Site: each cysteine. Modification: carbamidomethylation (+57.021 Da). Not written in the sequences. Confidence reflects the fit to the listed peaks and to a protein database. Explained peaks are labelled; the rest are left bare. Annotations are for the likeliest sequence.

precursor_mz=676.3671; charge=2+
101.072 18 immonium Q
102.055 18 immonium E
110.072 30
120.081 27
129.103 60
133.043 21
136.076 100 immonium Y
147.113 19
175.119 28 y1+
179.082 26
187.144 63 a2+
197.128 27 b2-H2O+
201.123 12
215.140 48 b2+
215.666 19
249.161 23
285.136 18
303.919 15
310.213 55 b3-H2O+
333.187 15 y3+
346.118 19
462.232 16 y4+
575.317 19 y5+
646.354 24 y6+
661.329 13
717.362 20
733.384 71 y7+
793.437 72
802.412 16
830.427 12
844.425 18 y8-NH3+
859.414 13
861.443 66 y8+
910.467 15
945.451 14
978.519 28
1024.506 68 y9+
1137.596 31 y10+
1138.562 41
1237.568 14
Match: LTLYQSALESAR
Posterior probability: 99%
PTMs: none
Molecular formula: C59H98N16O20
Monoisotopic mass: 1350.7143 Da
Mass error: +3.9 ppm
Bond coverage: 9 of 11
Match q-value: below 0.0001
Taxon: Mus musculus
Stretches of unproven order: L1-T2, S10-A11

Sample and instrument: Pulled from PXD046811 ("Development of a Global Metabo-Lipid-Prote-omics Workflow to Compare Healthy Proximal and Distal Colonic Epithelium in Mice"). Sample from Mus musculus. Recorded for this sample: genotype: wild type; health: healthy. Peptides were produced with trypsin as the protease. For these measurements the instrument was Q Exactive HF-X and fragmentation was done by HCD.